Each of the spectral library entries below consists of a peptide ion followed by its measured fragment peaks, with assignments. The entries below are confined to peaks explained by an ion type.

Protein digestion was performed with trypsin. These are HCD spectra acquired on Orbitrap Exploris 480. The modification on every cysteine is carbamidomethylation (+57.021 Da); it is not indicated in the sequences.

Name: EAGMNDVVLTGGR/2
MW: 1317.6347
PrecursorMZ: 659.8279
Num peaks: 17
173.091 40 a2+
175.118 77 y1+
183.076 33 b2-H2O+
201.088 20 b2+
258.108 44 b3+
289.158 32 y3+
329.142 31 internal-NDV
371.137 15 b4-H2O+
390.206 45 y4+
503.291 73 y5+
600.203 20 b6-H2O+
602.361 100 y6+
701.428 51 y7+
816.453 53 y8+
913.466 18 y9-NH3+
930.495 82 y9+
1118.562 37 y11+
Match confidence: 99%

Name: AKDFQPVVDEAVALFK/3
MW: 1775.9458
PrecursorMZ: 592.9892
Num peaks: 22
120.080 100 immonium F
129.101 45 y1-H2O+
130.085 9 y1-NH3+
147.112 16 y1+
200.138 7 b2+
242.149 8 internal-AVA
294.178 18 y2+
295.648 15 b5++
300.153 6 internal-EAV
344.174 12 b6++
407.261 9 y3+
415.178 10 internal-VDEA
478.297 18 y4+
573.262 11 b5-NH3+
577.365 10 y5+
590.287 31 b5+
648.409 16 y6+
687.332 5 b6+
777.437 7 y7+
786.410 13 b7+
892.470 25 y8+
991.535 21 y9+
Match confidence: 99%

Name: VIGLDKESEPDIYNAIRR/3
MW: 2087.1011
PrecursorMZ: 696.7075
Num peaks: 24
136.075 47 immonium Y
175.119 37 y1+
185.164 100 a2+
213.159 27 b2+
270.180 33 b3+
286.137 10 internal-GLD
453.266 38 y7++
559.307 26 y9++
625.985 43 y16+++
663.681 25 y17+++
667.343 39 y11++
722.857 8 y12-H2O++
723.356 9 y12-NH3++
731.863 39 y12++
795.910 41 y13++
796.412 47 y13++ 13C
844.914 7 y14-NH3++
853.424 49 y14++
905.532 10 y7+
909.965 10 y15++
929.475 7 y16-H2O++
929.962 10 y16-NH3++
938.476 100 y16++
995.009 6 y17++
Match confidence: 99%

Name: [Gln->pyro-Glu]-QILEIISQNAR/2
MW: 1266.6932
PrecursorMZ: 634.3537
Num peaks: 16
158.092 7 y1-NH3+
175.118 28 y1+
197.127 20 a2+
207.113 5 b2-H2O+
246.154 9 y2+
310.210 14 a3+
338.205 61 b3+
360.194 6 y3+
467.248 35 b4+
488.252 16 y4+
575.284 85 y5+
670.355 6 y6-H2O+
688.367 100 y6+
801.452 55 y7+
912.477 7 y8-H2O+
930.489 21 y8+
Match confidence: 99%